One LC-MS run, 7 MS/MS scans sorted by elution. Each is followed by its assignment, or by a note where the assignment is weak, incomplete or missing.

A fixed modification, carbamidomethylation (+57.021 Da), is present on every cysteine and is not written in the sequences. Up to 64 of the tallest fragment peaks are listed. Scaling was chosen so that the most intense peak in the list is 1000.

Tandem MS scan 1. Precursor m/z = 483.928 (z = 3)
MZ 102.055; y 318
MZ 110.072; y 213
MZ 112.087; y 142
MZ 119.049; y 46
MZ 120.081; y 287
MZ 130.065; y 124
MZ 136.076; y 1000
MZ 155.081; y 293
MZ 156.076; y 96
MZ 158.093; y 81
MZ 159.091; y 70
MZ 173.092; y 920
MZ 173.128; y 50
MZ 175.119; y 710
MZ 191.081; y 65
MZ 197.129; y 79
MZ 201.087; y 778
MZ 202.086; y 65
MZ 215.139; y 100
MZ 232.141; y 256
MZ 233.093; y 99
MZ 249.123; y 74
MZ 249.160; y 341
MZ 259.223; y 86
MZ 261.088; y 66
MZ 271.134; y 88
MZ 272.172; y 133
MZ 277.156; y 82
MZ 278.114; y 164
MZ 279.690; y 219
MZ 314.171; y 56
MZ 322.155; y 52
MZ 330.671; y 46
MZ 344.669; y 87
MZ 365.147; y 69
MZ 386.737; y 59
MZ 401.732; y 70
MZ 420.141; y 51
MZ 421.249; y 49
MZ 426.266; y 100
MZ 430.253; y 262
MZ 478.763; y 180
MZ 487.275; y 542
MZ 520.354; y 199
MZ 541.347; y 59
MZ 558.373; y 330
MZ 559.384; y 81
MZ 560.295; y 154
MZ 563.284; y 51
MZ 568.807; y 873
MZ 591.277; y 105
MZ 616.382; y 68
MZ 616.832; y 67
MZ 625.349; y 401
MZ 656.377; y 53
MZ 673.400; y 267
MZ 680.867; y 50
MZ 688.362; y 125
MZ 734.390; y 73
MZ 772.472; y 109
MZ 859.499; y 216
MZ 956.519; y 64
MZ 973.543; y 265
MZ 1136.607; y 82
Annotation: Y immonium at 136.076, a2 at 173.092, y9++ at 568.807, b2 at 201.087, y1 at 175.119, y8++ at 487.275, y10++ at 625.349, internal IY-CO at 249.160, y4 at 558.373, E immonium at 102.055, y5 at 673.400, y8 at 973.543, y7++ at 430.253, y4++ at 279.690, y7 at 859.499, y8-NH3++ at 478.763, internal YN at 278.114, y9-NH3++ at 560.295, R-NH3 immonium at 112.087, y6 at 772.472, b5 at 591.277, y9 at 1136.607, internal IY at 277.156, y1-NH3 at 158.093, internal YNS at 365.147, y10-NH3++ at 616.832, y8-NH3 at 956.519, y6++ at 386.737, y4-NH3 at 541.347, b3 at 314.171, y5-NH3 at 656.377, a5 at 563.284, y11-H2O++ at 680.867, y7-H2O++ at 421.249
Ranked matches:
1) AEIYNSVDQVK(me2)R (prob. 0.85)
Mods: dimethylation on K11
Molecular formula: C63H104N18O21
Share of listed intensity explained: 74%
Backbone bonds with an ion: 8 of 11
From protein: 17-beta-hydroxysteroid dehydrogenase 13 (Hsd17b13, Q8VCR2)

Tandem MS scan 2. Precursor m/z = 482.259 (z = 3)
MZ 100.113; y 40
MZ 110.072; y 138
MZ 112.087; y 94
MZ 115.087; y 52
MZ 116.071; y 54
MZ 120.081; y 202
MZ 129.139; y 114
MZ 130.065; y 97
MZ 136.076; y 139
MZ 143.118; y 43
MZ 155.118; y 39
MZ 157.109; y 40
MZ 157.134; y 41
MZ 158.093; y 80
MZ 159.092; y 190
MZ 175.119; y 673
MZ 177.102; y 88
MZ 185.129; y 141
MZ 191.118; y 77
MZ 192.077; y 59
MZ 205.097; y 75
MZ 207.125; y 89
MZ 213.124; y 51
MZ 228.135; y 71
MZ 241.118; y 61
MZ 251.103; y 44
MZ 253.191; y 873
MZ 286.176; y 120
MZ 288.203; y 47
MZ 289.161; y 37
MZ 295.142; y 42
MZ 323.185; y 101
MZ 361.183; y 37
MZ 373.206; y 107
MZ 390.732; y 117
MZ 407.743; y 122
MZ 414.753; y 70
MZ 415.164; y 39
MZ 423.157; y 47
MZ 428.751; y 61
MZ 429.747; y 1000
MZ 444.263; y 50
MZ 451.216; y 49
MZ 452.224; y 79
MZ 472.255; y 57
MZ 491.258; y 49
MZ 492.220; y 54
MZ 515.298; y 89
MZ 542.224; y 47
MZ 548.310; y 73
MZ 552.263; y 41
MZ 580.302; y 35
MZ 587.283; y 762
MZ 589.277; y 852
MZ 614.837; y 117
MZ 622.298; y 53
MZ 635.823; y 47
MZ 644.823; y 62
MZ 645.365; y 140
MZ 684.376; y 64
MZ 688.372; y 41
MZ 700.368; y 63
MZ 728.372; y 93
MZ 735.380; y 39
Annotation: y7++ at 429.747, y5 at 589.277, b4 at 587.283, y1 at 175.119, W immonium at 159.092, b2 at 286.176, a1 at 129.139, y6++ at 373.206, R-NH3 immonium at 112.087, y6-NH3 at 728.372, y1-NH3 at 158.093, b5 at 700.368, y10++ at 644.823, b6++ at 428.751, b3 at 472.255, y4 at 492.220, a3 at 444.263, b10++ at 635.823, y5++ at 295.142, y1-H2O at 157.109, internal PMAD at 415.164, y3 at 361.183, y9++ at 580.302
Ranked matches:
1) K(me2)EWDLK(me2)PMADR (prob. 0.80)
2) (me2)-KEWDLK(me2)PMADR (prob. 0.10)
From protein: Delta-1-pyrroline-5-carboxylate dehydrogenase, mitochondrial (Aldh4a1, Q8CHT0)

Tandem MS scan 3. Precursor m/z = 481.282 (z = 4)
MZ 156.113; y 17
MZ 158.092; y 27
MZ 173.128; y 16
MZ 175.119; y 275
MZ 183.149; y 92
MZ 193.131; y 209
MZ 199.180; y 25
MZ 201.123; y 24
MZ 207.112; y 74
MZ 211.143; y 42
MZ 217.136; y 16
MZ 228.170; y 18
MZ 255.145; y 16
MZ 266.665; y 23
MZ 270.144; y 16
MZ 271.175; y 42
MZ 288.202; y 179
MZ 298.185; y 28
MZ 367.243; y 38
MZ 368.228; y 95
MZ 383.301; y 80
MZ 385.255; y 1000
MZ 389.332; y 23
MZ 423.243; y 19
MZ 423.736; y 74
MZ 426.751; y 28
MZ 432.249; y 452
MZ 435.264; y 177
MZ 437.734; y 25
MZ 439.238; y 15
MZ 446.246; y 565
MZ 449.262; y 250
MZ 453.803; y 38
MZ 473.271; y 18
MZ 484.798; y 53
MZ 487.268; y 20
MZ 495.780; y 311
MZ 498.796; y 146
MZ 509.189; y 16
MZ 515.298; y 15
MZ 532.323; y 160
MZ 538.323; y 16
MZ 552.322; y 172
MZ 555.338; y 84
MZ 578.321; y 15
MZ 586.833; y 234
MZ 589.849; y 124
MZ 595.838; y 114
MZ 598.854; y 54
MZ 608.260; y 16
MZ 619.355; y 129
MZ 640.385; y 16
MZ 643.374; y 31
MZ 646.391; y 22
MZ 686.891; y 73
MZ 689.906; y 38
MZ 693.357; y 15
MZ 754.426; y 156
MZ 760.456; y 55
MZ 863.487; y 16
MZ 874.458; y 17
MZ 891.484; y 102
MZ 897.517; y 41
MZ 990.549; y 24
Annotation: y3 at 385.255, b7++ at 446.246, b8++ at 495.780, y1 at 175.119, b10-H2O++ at 586.833, y3++ at 193.131, y2 at 288.202, b9++ at 552.322, y4 at 532.323, b6 at 754.426, y5 at 619.355, b10++ at 595.838, b7 at 891.484, y3-NH3 at 368.228, b3-H2O++ at 183.149, b3 at 383.301, b12-H2O++ at 686.891, y2-NH3 at 271.175, internal PI at 211.143, y3-H2O at 367.243, b11-H2O++ at 643.374, y1-NH3 at 158.092, a2 at 199.180, b7-NH3++ at 437.734, internal LS at 201.123, b8 at 990.549, y4++ at 266.665, b8-NH3++ at 487.268, b7-NH3 at 874.458, internal PCNH at 509.189, internal PCNHV at 608.260, b5 at 640.385, a7 at 863.487, internal LS-CO at 173.128, y4-NH3 at 515.298
Ranked matches:
1) IIK(me2)PCNHVLSLSFPIR (prob. 0.85)
Mods: dimethylation on K3
Molecular formula: C89H148N24O21S
Share of listed intensity explained: 69%
Backbone bonds with an ion: 12 of 15
From protein: Glutamate dehydrogenase 1, mitochondrial (Glud1, P26443)

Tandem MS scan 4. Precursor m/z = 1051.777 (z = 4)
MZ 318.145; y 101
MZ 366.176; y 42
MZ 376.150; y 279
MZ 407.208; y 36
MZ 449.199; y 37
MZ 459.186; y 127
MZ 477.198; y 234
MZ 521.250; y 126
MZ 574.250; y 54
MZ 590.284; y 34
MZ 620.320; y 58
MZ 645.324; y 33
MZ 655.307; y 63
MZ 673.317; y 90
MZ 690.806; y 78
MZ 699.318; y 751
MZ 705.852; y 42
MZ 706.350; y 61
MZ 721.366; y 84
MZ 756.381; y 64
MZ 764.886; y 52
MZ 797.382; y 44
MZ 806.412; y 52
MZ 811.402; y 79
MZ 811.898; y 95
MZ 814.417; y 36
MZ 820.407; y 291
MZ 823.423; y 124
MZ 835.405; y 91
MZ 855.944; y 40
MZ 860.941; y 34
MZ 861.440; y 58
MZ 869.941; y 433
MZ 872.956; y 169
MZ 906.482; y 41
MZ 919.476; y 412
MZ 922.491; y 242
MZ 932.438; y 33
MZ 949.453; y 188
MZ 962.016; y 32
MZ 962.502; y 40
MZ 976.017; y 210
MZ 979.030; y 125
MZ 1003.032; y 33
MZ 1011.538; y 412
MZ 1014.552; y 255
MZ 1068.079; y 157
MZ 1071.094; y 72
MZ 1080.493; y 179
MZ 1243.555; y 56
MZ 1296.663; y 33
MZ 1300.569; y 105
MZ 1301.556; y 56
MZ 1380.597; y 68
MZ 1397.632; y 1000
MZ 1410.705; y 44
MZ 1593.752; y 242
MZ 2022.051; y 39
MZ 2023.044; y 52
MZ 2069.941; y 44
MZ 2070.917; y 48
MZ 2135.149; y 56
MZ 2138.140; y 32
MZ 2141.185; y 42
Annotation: y12 at 1397.632, y12++ at 699.318, b15++ at 869.941, b18++ at 1011.538, b16++ at 919.476, b14++ at 820.407, internal PYD at 376.150, y14 at 1593.752, internal PYDT at 477.198, b17++ at 976.017, y8 at 949.453, y9 at 1080.493, b19++ at 1068.079, y4 at 521.250, y11 at 1300.569, internal PGY at 318.145, b14-NH3++ at 811.898, y7 at 835.405, internal PYDTPV at 673.317, y6 at 721.366, b14-H2O++ at 811.402, y12-NH3++ at 690.806, y12-NH3 at 1380.597, b13++ at 756.381, b12++ isotope at 706.350, b15-H2O++ isotope at 861.440, y5 at 620.320, y10 at 1243.555, b19 at 2135.149, internal PYDTP at 574.250, b18 isotope at 2023.044, y14++ at 797.382, y18 at 2069.941, b12 at 1410.705, b3 at 366.176, b12++ at 705.852, b18 at 2022.051, y3 at 407.208, b15-H2O++ at 860.941, b18-NH3++ at 1003.032
Ranked matches:
1) VEHTQTGTK(me2)WVDTQVVLALPYDTPVPGYMNNTVNTMR (prob. 0.55)

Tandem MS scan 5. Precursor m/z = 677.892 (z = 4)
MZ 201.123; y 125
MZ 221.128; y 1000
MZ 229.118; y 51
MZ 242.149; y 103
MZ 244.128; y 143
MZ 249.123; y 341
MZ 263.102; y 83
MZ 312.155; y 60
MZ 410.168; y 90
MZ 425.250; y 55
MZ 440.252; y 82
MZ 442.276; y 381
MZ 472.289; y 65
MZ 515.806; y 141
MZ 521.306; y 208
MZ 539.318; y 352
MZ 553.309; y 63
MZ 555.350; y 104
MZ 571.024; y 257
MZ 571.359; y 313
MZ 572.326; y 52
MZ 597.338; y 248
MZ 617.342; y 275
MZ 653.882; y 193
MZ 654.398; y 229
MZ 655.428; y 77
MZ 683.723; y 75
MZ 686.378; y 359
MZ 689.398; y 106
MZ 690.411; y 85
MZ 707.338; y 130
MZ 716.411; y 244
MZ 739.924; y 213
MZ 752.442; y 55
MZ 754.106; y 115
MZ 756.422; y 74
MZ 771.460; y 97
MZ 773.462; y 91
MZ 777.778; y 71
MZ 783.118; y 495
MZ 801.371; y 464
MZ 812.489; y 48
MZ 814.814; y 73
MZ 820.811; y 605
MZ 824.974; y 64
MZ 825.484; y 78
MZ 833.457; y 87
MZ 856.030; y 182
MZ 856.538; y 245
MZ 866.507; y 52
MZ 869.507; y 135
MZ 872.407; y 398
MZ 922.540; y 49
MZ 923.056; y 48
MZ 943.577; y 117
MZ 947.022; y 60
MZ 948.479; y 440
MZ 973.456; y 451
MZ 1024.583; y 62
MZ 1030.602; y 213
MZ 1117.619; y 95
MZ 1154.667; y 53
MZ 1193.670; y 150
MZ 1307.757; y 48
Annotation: a2 at 221.128, y22+++ at 820.811, y21+++ at 783.118, b2 at 249.123, y5 at 617.342, y10++ at 597.338, y19+++ at 716.411, y13++ at 739.924, y9 at 1030.602, y11++ at 653.882, y10 at 1193.670, y9++ at 515.806, internal LS at 201.123, y8 at 943.577, y20+++ at 754.106, y12++ at 689.398, b10 at 1117.619, y6 at 773.462, y8++ at 472.289, y15++ at 824.974, y18++ at 1024.583
Ranked matches:
1) TFLSIVK(me2)NEGITALYSGLK(me2)PTMIR (prob. 0.85)
Mods: dimethylation on K7 and dimethylation on K19
Molecular formula: C125H210N30O34S
Share of listed intensity explained: 43%
Backbone bonds with an ion: 15 of 23
From protein: Mitochondrial ornithine transporter 1 (Slc25a15, Q9WVD5)

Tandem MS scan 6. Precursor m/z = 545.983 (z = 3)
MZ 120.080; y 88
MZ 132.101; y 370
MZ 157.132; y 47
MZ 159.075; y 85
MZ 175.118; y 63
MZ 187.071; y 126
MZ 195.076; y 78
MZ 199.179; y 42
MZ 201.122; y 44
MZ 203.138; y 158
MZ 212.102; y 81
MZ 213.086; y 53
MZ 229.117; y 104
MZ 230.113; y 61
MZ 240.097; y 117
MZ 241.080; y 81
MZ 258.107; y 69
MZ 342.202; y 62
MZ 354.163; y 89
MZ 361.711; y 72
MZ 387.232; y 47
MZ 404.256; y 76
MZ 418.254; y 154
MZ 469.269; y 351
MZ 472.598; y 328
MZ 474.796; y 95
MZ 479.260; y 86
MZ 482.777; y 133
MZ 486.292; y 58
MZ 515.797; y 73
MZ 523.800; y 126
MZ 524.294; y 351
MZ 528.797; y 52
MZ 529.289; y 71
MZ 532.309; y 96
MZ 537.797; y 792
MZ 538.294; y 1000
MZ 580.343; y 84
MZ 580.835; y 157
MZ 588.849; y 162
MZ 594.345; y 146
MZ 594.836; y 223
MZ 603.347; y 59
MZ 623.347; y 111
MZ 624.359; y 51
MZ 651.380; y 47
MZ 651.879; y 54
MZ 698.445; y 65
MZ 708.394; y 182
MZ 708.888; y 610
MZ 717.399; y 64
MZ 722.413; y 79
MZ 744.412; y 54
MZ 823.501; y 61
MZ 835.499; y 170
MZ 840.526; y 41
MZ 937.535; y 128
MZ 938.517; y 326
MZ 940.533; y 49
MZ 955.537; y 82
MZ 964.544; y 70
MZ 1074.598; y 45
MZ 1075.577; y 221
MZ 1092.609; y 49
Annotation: b9-NH3++ at 538.294, b9-H2O++ at 537.797, b12-NH3++ at 708.888, y1 at 132.101, b8-H2O++ at 469.269, b8-NH3 at 938.517, b10-NH3++ at 594.836, b9-NH3 at 1075.577, b12-H2O++ at 708.394, y2 at 203.138, b10-H2O++ at 594.345, b8-H2O at 937.535, internal DA at 187.071, b2-H2O at 240.097, internal ID at 229.117, b3-NH3 at 354.163, internal IDHI at 479.260, internal DA-CO at 159.075, b8 at 955.537, b2-NH3 at 241.080, b2 at 258.107, b12++ at 717.399, internal ELV at 342.202, a2 at 230.113, b7-NH3 at 823.501, b10++ at 603.347, internal TK(me2)ID at 486.292, b13-NH3++ at 744.412, b11-NH3++ isotope at 651.879, y11-H2O++ at 624.359, b9 at 1092.609, b11-NH3++ at 651.380, b9-H2O at 1074.598, internal VT at 201.122, b7 at 840.526
Ranked matches:
1) QELVTK(me2)IDHILDAL (prob. 0.80)

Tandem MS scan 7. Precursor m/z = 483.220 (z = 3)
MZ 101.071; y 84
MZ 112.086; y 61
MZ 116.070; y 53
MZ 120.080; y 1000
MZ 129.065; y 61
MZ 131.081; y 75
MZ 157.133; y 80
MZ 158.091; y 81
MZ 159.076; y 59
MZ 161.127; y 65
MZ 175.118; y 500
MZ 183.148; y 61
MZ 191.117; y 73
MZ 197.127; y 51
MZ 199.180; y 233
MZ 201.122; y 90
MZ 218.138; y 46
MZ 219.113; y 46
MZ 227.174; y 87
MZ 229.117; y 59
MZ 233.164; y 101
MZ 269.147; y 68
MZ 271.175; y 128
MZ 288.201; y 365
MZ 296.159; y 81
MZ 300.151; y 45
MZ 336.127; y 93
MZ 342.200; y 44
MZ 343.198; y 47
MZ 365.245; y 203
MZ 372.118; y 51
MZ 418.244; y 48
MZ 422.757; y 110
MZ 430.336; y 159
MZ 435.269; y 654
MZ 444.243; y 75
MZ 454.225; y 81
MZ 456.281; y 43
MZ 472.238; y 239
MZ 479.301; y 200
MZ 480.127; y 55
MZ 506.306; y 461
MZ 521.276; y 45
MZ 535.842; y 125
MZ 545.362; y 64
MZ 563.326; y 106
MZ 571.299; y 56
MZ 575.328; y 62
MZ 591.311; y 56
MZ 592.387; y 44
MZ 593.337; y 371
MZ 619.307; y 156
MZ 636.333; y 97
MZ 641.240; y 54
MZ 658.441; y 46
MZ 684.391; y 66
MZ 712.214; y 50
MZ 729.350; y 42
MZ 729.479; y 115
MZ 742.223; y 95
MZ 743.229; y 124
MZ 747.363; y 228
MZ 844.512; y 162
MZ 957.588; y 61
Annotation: F immonium at 120.080, y3 at 435.269, y1 at 175.118, y4 at 506.306, y5 at 593.337, y2 at 288.201, y2-NH3 at 271.175, b6 at 742.223, internal LS at 201.122, y1-NH3 at 158.091, internal SA-CO at 131.081, internal AF-CO at 191.117, y5-H2O at 575.328, a2 at 183.148, R-NH3 immonium at 112.086, internal DL at 229.117, internal SA at 159.076, b4 at 480.127, y3-NH3 at 418.244, y3++ at 218.138, internal AF at 219.113
Ranked matches:
1) LPSEFDLSAFLR with an iron(III) ion in place of three protons (+52.911 Da) (unlocalised) (prob. 0.90)
From protein: Beta-galactosidase (lacZ, P00722)

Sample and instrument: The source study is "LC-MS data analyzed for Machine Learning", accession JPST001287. The analysed material came from Mus musculus. Experimental condition: strain: C57BL/6; material: liver; health: healthy adult male; extract: tryptic and Lys-C peptides; mix: light and heavy dimethyl-labelled liver digest 1:1. The digesting enzyme was trypsin. Instrument: Q Exactive.